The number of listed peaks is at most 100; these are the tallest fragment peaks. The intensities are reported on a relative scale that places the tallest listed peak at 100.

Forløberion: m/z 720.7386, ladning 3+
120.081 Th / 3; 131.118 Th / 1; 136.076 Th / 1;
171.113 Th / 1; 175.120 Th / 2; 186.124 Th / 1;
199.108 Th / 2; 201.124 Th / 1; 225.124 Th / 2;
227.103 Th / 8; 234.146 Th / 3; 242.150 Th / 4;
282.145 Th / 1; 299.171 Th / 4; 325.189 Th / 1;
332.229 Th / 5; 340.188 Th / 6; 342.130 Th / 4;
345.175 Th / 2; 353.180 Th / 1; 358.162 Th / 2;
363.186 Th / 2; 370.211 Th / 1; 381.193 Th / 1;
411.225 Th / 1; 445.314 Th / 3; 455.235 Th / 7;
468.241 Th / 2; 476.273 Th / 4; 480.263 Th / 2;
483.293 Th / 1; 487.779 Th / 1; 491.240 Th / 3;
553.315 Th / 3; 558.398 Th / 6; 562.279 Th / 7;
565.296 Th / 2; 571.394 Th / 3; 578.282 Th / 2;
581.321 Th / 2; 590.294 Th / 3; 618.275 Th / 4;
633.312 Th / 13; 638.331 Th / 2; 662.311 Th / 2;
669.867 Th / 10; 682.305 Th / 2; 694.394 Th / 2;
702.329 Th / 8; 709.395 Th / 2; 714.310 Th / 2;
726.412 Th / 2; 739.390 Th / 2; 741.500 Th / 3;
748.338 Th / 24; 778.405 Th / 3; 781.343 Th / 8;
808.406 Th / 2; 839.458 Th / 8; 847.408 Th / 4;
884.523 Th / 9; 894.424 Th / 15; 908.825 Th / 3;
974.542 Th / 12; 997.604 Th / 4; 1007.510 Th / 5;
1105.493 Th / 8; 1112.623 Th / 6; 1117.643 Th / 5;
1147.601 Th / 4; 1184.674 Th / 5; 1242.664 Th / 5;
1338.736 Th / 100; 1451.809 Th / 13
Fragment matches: 332.229 y2 +K(cam)K, 445.314 y3 +I, 558.398 y4 +L, 884.523 y6 +YY, 997.604 y7 +L, 1338.736 y10 +PED, 669.867 y10²⁺, 1451.809 y11 +L, 726.412 y11²⁺, 839.458 y13²⁺ +PE, 242.150 b2 +LQ, 299.171 b3 +G, 483.293 b5 +LA, 709.395 b7 +PE, 225.124 b2-NH3, 282.145 b3-NH3, 171.113 int. GL, 199.108 int. PE-CO, 227.103 int. PE, 340.188 int. PEL, 342.130 int. PED, 358.162 int. EDL, 370.211 int. QGLA, 411.225 int. LAPE, 618.275 int. PEDLY, 781.343 int. PEDLYY, 136.076 immonium Y
Assignment: LQGLAPELPEDLYYLIK(cam)K (possible, 50%) or LQGLAPELPEDLYYLIKK(cam) (unlikely, 25%)

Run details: The study's record names Homo sapiens and Toxoplasma gondii RH. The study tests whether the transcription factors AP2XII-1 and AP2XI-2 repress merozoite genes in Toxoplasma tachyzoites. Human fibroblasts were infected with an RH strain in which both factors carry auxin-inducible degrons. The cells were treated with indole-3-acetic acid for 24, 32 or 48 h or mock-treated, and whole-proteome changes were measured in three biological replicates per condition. Conditions of this sample: strain: RH AP2XII-1 mAID / AP2XI-2 mAID; material: infected human foreskin fibroblast cells; genotype: AP2XII-1 and AP2XI-2 conditional double knockdown (auxin-inducible degron); treatment: indole-3-acetic acid (AP2 depletion); time: 48 h; medium: DMEM with 10% fetal bovine serum. The proteins underwent trypsin digestion. MS used: Q Exactive HF.